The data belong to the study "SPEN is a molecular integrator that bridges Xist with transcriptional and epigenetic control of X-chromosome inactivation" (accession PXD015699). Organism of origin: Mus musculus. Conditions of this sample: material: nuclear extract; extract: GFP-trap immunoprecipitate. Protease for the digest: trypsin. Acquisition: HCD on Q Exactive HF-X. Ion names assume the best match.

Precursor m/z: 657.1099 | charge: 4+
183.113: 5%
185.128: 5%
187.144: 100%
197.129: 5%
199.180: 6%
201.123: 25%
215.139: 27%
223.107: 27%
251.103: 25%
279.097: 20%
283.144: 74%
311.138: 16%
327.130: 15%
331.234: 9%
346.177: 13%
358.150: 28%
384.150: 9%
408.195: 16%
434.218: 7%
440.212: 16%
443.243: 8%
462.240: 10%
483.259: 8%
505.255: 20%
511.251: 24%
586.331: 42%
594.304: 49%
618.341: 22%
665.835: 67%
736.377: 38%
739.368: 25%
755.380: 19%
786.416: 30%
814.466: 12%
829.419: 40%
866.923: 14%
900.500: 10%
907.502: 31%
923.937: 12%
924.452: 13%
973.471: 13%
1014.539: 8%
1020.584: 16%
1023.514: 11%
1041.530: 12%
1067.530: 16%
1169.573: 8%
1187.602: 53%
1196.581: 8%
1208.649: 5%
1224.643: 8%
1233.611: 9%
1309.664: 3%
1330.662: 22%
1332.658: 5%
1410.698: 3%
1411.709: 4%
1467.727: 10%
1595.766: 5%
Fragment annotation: 434.22 = y3 +MQR, 505.26 = y4 +A, 618.34 = y5 +I, 1208.65 = y10, 201.12 = b2 +IS, 183.11 = b2-H2O
Suggested sequence: ISLGM(ox)PVGPNAHKVPPPWLIAMQR, probability 90%
PTMs: oxidation on M5; Calculated mass: 2624.4083 Da; Intensity explained: 7%; Bonds covered: 5 of 23; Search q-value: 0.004; Protein: Splicing factor 3B subunit 2 (Sf3b2, Q3UJB0); Protein positions: 598-621; Protein's organism: Mus musculus; Neutral mass: 2624.410 Da; Residues the ladder does not order: I1-S2, L3-V14, P15-L19, M22-R24